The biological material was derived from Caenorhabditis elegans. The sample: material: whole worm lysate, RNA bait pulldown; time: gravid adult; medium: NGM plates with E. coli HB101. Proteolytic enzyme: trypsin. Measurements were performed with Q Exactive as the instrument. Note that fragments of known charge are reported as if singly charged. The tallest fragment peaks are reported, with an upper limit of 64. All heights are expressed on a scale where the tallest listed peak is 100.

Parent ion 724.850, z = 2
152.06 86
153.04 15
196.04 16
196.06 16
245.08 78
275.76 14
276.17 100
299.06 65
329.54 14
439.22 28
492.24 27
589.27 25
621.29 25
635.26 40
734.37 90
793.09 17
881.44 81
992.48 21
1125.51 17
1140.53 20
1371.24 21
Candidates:
  [Gln->pyro-Glu]-QLVDEFLETDTR (prob. 99%)
Modifications: cyclisation to pyroglutamate on the N-terminus | Molecular formula: C63H97N15O24 | Intensity explained: 57% | Bonds covered: 7 of 11 | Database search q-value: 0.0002 | Protein match: GPN-loop GTPase 3 (gex-4, Q9XW68)
Fragment matches:
mz,ion
245.08,internal DE
276.17,y2+
439.22,b4+
492.24,y4+
621.29,y5+
734.37,y6+
881.44,y7+
992.48,y8-H2O+
1125.51,y9+